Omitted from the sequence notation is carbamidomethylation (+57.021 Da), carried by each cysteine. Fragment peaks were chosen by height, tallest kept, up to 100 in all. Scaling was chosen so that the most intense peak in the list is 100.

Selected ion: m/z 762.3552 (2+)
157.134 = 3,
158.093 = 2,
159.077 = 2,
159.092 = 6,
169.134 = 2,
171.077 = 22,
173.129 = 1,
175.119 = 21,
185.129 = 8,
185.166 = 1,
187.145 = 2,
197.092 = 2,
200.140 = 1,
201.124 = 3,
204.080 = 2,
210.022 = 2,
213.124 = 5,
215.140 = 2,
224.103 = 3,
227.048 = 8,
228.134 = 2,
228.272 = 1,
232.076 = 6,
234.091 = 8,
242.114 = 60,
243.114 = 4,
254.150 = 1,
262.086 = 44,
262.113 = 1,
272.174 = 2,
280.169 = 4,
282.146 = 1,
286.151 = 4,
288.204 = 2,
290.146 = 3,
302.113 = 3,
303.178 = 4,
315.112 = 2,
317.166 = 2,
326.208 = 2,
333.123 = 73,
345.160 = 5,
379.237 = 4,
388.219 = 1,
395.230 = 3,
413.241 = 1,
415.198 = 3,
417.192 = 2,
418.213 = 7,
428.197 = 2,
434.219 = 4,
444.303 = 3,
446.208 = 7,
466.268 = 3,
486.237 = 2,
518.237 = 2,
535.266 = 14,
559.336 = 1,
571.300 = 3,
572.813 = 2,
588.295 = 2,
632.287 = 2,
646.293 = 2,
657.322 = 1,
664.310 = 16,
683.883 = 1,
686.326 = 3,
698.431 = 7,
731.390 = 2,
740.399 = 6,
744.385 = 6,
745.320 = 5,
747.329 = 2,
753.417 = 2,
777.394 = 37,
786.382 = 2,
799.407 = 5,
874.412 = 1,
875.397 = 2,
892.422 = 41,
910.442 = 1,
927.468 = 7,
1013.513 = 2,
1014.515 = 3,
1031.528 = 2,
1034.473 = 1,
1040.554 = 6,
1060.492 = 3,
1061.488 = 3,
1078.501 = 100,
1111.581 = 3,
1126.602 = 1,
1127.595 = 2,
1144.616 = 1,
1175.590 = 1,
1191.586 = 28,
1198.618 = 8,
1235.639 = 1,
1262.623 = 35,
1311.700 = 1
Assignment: TCAIWDIETMQR
ID confidence: 99%
Mods: only the fixed ones
Molecular formula: C64H102N18O21S2
Error: +3.3 ppm
Explained intensity: 67%
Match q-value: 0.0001
Source protein: Actin-interacting protein 1 (A0A8R2AI39)
Location: 256-267
Peak assignments: int. AI-CO at 157.134 | y(1)-NH3 at 158.093 | immonium W at 159.092 | y(1) at 175.119 | int. AI at 185.129 | int. CA-CO at 204.080 | int. CA at 232.076 | a(2) at 234.091 | b(2) at 262.086 | y(2)-NH3 at 286.151 | int. WD at 302.113 | y(2) at 303.178 | b(3)-H2O at 315.112 | b(3) at 333.123 | int. CAI at 345.160 | int. IWD at 415.198 | y(3)-NH3 at 417.192 | a(4) at 418.213 | b(4)-H2O at 428.197 | y(3) at 434.219 | b(4) at 446.208 | int. AIWD at 486.237 | y(4)-NH3 at 518.237 | y(4) at 535.266 | b(5) at 632.287 | y(5)-H2O at 646.293 | y(5) at 664.310 | y(6) at 777.394 | y(7)-H2O at 874.412 | y(7)-NH3 at 875.397 | y(7) at 892.422 | y(8)-H2O at 1060.492 | y(8)-H2O isotope at 1061.488 | y(8) at 1078.501 | y(9) at 1191.586 | y(10) at 1262.623

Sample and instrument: Sample: Bombyx mori. Conditions of this sample: material: whole animal; time: egg, freshly laid (white); stage: egg. Peptides were produced with trypsin as the protease. Recorded with HCD fragmentation (instrument: Orbitrap Exploris 480).